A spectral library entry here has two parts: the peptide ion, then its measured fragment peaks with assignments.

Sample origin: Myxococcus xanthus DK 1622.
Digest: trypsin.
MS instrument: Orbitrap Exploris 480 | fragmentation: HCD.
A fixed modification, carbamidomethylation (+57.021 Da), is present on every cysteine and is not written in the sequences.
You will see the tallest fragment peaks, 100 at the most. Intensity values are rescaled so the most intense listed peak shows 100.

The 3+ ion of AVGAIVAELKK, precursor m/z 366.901
(254.153, 1)
(257.197, 3) = y(2)-H2O
(271.176, 2) = a(4)
(275.208, 17) = y(2)
(276.169, 2)
(284.198, 3) = int. AIV
(285.197, 1)
(288.204, 1)
(294.690, 3) = y(5)++
(299.171, 6) = b(4)
(300.155, 12) = int. VAE
(313.185, 3)
(313.224, 7)
(314.172, 4) = int. AEL
(315.203, 2)
(341.219, 8) = int. VGAI
(344.223, 7) = y(6)++
(346.549, 1)
(351.204, 1)
(353.221, 1) = int. ELK-H2O
(371.232, 1) = int. ELK
(384.261, 2) = a(5)
(385.247, 3)
(388.292, 14) = y(3)
(398.221, 2)
(400.766, 21) = y(7)++
(406.244, 3)
(412.251, 3) = b(5)
(413.241, 9) = int. IVAE
(414.252, 1)
(428.213, 1)
(435.275, 2)
(436.285, 6) = y(8)++
(442.269, 2) = int. AELK
(460.277, 2)
(464.795, 34) = y(9)++
(499.322, 4) = y(4)-H2O
(511.319, 2) = b(6)
(513.308, 1)
(514.329, 5) = y(10)++
(517.336, 14) = y(4)
(522.329, 1)
(532.328, 1)
(541.319, 3)
(548.278, 1)
(551.329, 2)
(559.346, 2)
(570.360, 3) = y(5)-H2O
(571.356, 1)
(588.372, 85) = y(5)
(654.388, 1)
(669.433, 2) = y(6)-H2O
(670.421, 1)
(687.440, 100) = y(6)
(688.289, 1)
(800.524, 20) = y(7)
(811.471, 3)
(812.484, 2)
(871.564, 2) = y(8)
(928.579, 5) = y(9)
Confidence in the match: 0.99

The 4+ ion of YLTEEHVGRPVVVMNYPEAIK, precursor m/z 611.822
(250.163, 5)
(256.166, 3)
(260.196, 4) = y(2)
(277.154, 8) = b(2)
(279.167, 7) = y(5)++
(298.140, 9) = int. PEA
(299.171, 4)
(320.717, 26)
(331.233, 6) = y(3)
(370.174, 7)
(370.242, 7)
(371.240, 18)
(383.232, 2)
(398.241, 2)
(411.223, 3) = int. PEAI
(448.254, 4)
(469.242, 6)
(482.235, 6)
(484.325, 5)
(489.274, 3)
(497.205, 3)
(503.258, 3)
(510.315, 2)
(526.303, 2) = int. PVVVM
(527.339, 3)
(534.297, 4)
(535.308, 10)
(552.801, 6)
(555.258, 2)
(557.331, 28) = y(5)
(563.825, 5)
(566.263, 5)
(581.302, 6)
(582.327, 4)
(584.268, 91)
(590.823, 2)
(591.341, 6)
(594.340, 3)
(594.827, 4)
(596.274, 3)
(602.327, 8)
(603.343, 29)
(603.836, 60)
(603.999, 6)
(605.982, 3)
(609.828, 3)
(623.404, 6)
(640.426, 100)
(641.441, 14)
(641.837, 3)
(647.016, 3)
(658.866, 2)
(659.372, 2)
(669.315, 19)
(676.864, 3)
(681.864, 3) = b(12)-H2O++
(690.358, 3)
(690.866, 15) = b(12)++
(717.696, 5)
(718.042, 5)
(718.851, 25)
(719.835, 2)
(720.387, 7) = y(6)
(723.378, 38) = y(19)+++
(724.872, 5)
(731.401, 3) = b(13)-H2O++
(731.900, 3) = b(13)-NH3++
(738.425, 5)
(740.399, 17) = b(13)++
(755.074, 3)
(755.460, 7)
(755.727, 2)
(761.077, 12) = y(20)+++
(761.406, 22) = y(20)+++ 13C
(768.391, 6)
(786.939, 9) = y(14)++
(787.428, 9)
(791.433, 3)
(796.896, 18)
(805.927, 6) = b(14)++
(806.410, 9)
(834.436, 11) = y(7)
(836.461, 10) = y(15)++
(837.484, 6)
(853.450, 14)
(853.935, 3) = b(15)-H2O++
(854.438, 5) = b(15)-NH3++
(862.952, 10) = b(15)++
(882.453, 3)
(905.000, 7) = y(16)++
(965.485, 7) = y(8)
(969.521, 4) = y(17)++
(1021.586, 3)
(1049.579, 16)
(1064.536, 3) = y(9)
(1067.590, 6)
(1104.588, 2)
(1109.572, 4)
(1224.543, 4)
(1337.635, 3)
Confidence in the match: 0.99

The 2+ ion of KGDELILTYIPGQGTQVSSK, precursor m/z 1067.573
(298.140, 12)
(301.152, 5) = b(3)
(314.171, 9)
(321.176, 11) = y(3)
(326.136, 3)
(344.147, 3)
(360.188, 3)
(369.175, 6)
(381.215, 3)
(415.182, 3) = int. GDEL
(420.247, 5) = y(4)
(430.196, 3) = b(4)
(440.216, 5)
(513.318, 4)
(515.283, 4) = a(5)
(525.268, 3) = b(5)-H2O
(528.268, 4)
(543.278, 13) = b(5)
(548.312, 3) = y(5)
(555.247, 3)
(569.272, 3) = int. PGQGTQ
(586.283, 16)
(628.371, 7) = a(6)
(656.361, 27) = b(6)
(668.340, 6)
(706.374, 7) = y(7)
(741.453, 3) = a(7)
(756.351, 3)
(769.448, 20) = b(7)
(860.372, 3)
(862.452, 3)
(862.796, 3)
(870.493, 14) = b(8)
(875.456, 3)
(885.428, 3)
(891.458, 4) = y(9)
(896.917, 4)
(953.471, 4)
(970.514, 4)
(971.494, 5) = y(10)-NH3
(988.506, 100) = y(10)
(1003.973, 3)
(1015.531, 7)
(1016.554, 3)
(1033.561, 23) = b(9)
(1039.490, 5)
(1046.489, 14)
(1050.525, 5)
(1058.581, 11) = precursor-H2O++
(1096.041, 4)
(1101.590, 21) = y(11)
(1103.070, 3)
(1118.655, 3)
(1128.646, 5) = b(10)-H2O
(1146.641, 54) = b(10)
(1153.560, 4)
(1159.555, 5)
(1160.549, 15)
(1195.069, 5)
(1203.068, 3)
(1217.084, 14)
(1218.054, 11)
(1230.574, 6)
(1245.599, 8)
(1252.583, 4)
(1264.655, 17) = y(12)
(1266.099, 6)
(1266.617, 6)
(1288.095, 4)
(1293.193, 9)
(1293.642, 6)
(1296.129, 5)
(1301.112, 4)
(1302.114, 4)
(1310.134, 62)
(1323.646, 4)
(1331.116, 3)
(1339.135, 14)
(1365.704, 24) = y(13)
(1396.656, 8)
(1402.161, 3)
(1409.206, 3)
(1423.178, 11)
(1428.755, 3)
(1437.687, 4)
(1446.181, 6)
(1458.707, 11)
(1459.158, 3)
(1478.774, 21) = y(14)
(1494.220, 20)
(1510.690, 7)
(1529.745, 10)
(1530.194, 3)
(1591.860, 8) = y(15)
(1705.979, 3)
(1714.957, 3)
(1715.899, 3)
(1789.883, 4)
(1813.979, 4) = b(17)
(2091.976, 5)
Confidence in the match: 0.99